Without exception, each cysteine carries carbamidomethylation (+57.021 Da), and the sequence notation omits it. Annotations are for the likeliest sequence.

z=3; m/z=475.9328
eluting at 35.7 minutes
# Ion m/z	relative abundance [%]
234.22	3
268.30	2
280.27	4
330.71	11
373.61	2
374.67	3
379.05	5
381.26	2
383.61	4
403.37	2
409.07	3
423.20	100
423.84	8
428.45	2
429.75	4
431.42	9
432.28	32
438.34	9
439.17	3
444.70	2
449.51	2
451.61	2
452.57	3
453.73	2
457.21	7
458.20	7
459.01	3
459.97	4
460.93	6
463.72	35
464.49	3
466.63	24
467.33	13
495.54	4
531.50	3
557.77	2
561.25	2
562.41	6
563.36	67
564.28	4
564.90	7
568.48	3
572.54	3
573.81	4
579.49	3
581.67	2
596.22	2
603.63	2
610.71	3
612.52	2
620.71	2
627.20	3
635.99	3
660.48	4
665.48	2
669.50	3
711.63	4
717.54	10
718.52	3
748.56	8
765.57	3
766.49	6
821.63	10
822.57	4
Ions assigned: 280.27 -> b2, 330.71 -> b6++, 423.20 -> y8-H2O++, 432.28 -> y8++, 438.34 -> y12+++, 563.36 -> b5, 564.28 -> b5 isotope, 660.48 -> b6, 669.50 -> y6, 766.49 -> y7
First choice: LR[Label:13C(6)15N(4)]PGEPPTVENAK[Label:13C(6)15N(2)]
Estimated confidence: 0.98
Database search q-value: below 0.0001
From protein: DNA-directed RNA polymerase subunit beta (rpoB, A6QEJ4)
Location: 240-252

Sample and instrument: organism=Staphylococcus aureus subsp. aureus str. Newman. The protease here was trypsin. Acquired with CID fragmentation. Low-resolution MS/MS; allow 0.5 m/z on fragment masses.